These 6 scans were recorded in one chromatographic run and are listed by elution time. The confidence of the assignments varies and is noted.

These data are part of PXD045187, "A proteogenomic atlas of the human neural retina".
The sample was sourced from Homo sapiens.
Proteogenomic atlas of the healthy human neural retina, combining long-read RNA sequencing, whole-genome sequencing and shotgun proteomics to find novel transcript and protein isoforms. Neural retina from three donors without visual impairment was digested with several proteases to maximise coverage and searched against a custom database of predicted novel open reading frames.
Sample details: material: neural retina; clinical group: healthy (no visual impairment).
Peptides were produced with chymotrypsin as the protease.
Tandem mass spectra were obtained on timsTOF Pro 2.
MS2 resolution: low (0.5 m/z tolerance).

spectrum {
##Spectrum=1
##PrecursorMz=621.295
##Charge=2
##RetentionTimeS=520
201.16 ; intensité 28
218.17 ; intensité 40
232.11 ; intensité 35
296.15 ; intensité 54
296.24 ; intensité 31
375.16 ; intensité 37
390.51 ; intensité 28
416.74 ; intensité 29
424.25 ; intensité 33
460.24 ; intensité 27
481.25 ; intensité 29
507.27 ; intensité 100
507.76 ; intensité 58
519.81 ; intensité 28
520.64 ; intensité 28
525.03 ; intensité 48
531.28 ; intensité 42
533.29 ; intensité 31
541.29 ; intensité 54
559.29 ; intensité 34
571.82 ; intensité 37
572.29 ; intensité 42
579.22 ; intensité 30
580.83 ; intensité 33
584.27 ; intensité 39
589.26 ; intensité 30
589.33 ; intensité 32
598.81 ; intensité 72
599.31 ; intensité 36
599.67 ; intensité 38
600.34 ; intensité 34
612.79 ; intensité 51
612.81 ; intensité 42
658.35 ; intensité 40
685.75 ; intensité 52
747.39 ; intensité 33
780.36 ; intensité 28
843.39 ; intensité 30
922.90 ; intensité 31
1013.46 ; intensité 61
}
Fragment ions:
- a2, 201.16
- y2, 296.15
- y3, 424.25
- y8^2+, 507.27
- b5-H2O, 541.29
- b5, 559.29
- y9^2+, 571.82
- y4, 584.27
- b6, 658.35
- y6-H2O, 780.36
- y8, 1013.46
Candidate sequences:
#1 VESKDVC[Carbamidomethyl]KNY 99%
Calculated monoisotopic mass: 1240.5758 Da; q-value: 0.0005; Taxon: Homo sapiens; Stretches of unproven order: S3-D5, N9-Y10

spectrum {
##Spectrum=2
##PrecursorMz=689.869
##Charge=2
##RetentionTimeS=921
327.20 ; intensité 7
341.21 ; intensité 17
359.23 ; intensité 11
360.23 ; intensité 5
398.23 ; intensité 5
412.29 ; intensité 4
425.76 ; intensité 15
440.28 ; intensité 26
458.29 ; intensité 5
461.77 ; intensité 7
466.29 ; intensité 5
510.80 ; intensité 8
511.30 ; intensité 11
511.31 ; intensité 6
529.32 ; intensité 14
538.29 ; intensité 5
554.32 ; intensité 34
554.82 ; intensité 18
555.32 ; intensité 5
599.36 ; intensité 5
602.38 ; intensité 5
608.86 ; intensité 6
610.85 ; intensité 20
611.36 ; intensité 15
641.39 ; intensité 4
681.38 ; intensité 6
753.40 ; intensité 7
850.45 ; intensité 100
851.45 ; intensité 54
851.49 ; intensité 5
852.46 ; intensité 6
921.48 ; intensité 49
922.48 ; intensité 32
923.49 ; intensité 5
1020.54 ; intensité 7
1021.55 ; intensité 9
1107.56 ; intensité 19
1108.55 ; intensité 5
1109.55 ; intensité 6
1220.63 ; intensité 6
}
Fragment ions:
- b4-H2O, 341.21
- b4, 359.23
- y7^2+, 425.76
- b5-H2O, 440.28
- b5, 458.29
- y9^2+, 510.80
- b6-H2O, 511.30
- b6, 529.32
- y4, 538.29
- y10^2+, 554.32
- b12^2+, 599.36
- y11^2+, 610.85
- y6, 753.40
- y7, 850.45
- y7 isotope, 851.45
- y8, 921.48
- y8 isotope, 922.48
- y9, 1020.54
- y10, 1107.56
- y10 isotope, 1108.55
- y11, 1220.63
Candidate sequences:
#1 SALSVAPSKAREY 90%
Calculated monoisotopic mass: 1377.7252 Da; Stretches of unproven order: S1-A2, S8-K9, A10-E12

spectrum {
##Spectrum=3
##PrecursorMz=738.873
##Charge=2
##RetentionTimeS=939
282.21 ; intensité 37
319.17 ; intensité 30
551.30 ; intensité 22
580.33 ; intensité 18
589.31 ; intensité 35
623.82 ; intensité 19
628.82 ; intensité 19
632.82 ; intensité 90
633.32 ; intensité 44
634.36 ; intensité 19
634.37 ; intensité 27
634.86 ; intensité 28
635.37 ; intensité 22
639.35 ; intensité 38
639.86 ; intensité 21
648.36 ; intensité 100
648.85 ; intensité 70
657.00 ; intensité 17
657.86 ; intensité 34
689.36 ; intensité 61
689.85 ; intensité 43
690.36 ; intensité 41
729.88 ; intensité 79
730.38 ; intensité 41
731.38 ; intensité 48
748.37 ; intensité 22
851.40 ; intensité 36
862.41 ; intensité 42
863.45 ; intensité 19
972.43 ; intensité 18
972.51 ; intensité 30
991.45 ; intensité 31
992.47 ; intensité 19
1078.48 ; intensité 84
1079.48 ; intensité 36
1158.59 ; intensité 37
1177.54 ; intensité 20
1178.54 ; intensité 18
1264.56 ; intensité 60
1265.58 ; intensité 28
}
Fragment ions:
- b3-H2O, 282.21
- y2, 319.17
- y10^2+, 589.31
- y11-H2O^2+, 623.82
- y11^2+, 632.82
- b12^2+, 648.36
- y12^2+, 689.36
- precursor-H2O^2+, 729.88
- y6, 748.37
- y7, 862.41
- y7 isotope, 863.45
- b9, 972.51
- y8, 991.45
- y8 isotope, 992.47
- y9, 1078.48
- y9 isotope, 1079.48
- b11, 1158.59
- y10, 1177.54
- y11, 1264.56
- y11 isotope, 1265.58
Candidate sequences:
#1 VLSVSENSRVSHY 99%
Calculated monoisotopic mass: 1475.7369 Da; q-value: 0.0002; Stretches of unproven order: S8-R9, V10-S11

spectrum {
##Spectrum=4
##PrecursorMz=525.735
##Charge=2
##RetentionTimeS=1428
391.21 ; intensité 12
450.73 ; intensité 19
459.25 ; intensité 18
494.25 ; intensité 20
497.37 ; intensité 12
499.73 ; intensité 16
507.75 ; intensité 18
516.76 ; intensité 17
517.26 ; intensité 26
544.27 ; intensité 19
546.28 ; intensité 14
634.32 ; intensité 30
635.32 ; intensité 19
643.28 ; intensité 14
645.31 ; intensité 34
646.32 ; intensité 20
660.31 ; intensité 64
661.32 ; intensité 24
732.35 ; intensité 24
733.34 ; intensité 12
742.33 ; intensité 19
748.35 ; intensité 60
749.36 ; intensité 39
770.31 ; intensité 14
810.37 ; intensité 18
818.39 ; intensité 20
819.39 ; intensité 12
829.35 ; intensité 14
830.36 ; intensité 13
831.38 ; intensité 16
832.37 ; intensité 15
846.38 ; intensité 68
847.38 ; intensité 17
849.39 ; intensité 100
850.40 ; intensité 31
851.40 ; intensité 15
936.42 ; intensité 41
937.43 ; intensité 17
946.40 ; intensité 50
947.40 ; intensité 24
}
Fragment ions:
- y2, 391.21
- precursor-H2O^2+, 516.76
- y4, 634.32
- b6-NH3, 643.28
- b6, 660.31
- b6 isotope, 661.32
- y5, 748.35
- a7, 818.39
- b7-NH3, 829.35
- y6-H2O, 831.38
- b7, 846.38
- b7 isotope, 847.38
- y6, 849.39
- y6 isotope, 850.40
- y7, 936.42
- y7 isotope, 937.43
Candidate sequences:
#1 NSTNKDWW 99%
Calculated monoisotopic mass: 1049.4567 Da; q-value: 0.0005; Taxon: Homo sapiens; Stretches of unproven order: K5-D6

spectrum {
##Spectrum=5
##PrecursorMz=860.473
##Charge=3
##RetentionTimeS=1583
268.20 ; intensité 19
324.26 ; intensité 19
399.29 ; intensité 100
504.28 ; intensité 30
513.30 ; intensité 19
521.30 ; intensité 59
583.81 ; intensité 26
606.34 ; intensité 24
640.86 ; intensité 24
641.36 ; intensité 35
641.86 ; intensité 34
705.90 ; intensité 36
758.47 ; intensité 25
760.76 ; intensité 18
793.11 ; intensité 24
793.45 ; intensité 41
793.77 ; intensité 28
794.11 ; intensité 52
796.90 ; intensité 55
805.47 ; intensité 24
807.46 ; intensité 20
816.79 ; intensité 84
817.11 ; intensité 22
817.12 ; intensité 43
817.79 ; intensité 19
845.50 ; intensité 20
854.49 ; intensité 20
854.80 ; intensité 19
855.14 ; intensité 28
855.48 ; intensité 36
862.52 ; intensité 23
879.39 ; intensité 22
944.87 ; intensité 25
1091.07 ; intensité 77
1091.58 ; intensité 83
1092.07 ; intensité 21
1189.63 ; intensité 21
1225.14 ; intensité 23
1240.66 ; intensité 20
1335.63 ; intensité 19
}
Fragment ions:
- y4, 399.29
- b4, 513.30
- b9^2+, 521.30
- b11^2+, 606.34
- b13^2+, 705.90
- b22^3+, 793.45
- y16^2+, 805.47
- b23^3+, 816.79
- precursor-H2O^3+, 854.80
- b7, 855.48
- b20^2+, 1091.58
- b22^2+, 1189.63
- b23^2+, 1225.14
- y12 or y23^2+, 1240.66
Candidate sequences:
#1 VQERLTQDAVAKANQTKEGLPVAL 90%
Calculated monoisotopic mass: 2578.4079 Da; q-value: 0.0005; Taxon: Homo sapiens; Stretches of unproven order: V1-R4, L5-Q7, V10-A11, K12-A13, N14-L20, P21-V22

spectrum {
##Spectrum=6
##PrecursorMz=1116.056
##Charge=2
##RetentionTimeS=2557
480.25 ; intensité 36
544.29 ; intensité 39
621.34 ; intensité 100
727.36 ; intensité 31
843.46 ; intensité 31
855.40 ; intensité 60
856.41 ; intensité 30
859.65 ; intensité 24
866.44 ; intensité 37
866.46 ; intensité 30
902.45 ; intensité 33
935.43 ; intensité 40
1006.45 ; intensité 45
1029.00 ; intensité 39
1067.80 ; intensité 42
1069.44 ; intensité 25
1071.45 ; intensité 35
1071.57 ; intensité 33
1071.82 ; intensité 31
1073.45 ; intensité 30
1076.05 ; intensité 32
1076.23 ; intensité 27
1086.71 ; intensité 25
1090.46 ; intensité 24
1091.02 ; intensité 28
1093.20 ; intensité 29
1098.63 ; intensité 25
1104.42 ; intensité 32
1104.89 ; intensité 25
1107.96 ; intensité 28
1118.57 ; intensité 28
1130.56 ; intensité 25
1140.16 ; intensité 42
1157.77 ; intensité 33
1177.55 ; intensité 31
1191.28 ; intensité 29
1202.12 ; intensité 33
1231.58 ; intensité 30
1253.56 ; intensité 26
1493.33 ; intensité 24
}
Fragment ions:
- y5, 621.34
- b6, 727.36
- b7, 855.40
- b7 isotope, 856.41
- b8-NH3, 935.43
- y9-NH3, 1090.46
- b11, 1253.56
Candidate sequences:
#1 SPENWLQPTAELPFPQLYT 45%
#2 RPGDSEPPPAPGAQRAQMGRVG 5%
#3 something unlisted 50%
More than one peptide fits the precursor and some of the fragments.